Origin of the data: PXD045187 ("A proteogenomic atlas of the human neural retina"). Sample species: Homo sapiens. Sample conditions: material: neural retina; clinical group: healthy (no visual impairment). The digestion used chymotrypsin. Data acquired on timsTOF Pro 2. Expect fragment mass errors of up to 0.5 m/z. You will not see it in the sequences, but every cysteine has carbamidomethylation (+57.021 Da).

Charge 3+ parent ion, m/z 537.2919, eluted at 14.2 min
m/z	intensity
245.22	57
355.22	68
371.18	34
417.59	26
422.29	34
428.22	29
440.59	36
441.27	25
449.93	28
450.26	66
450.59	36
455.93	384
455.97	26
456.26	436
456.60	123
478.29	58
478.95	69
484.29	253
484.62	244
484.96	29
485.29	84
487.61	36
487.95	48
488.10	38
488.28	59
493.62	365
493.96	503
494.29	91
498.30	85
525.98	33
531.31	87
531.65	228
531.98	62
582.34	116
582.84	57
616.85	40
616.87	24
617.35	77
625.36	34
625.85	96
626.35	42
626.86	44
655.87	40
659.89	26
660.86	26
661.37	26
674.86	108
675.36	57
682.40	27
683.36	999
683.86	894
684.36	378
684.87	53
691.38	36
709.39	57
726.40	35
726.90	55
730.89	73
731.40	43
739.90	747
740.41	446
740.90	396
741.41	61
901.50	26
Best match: KRHSAEAKSPASDLL, probability 99%
Elemental formula: C68H116N22O23; Monoisotopic mass: 1608.8584 Da; Error: -2.8 ppm; Intensity explained: 38%; Backbone bonds with an ion: 7 of 14; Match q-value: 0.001; Neutral mass: 1608.854 Da
Ion assignments:
  245.22 y2
  901.50 y9
  422.29 b3
  709.39 b6
  498.30 b9^2
  582.34 b11^2
  625.85 b12^2
  683.36 b13^2
  456.26 b13^3
  739.90 b14^2
  493.96 b14^3
  691.38 b6-H2O
  531.65 precursor-H2O^3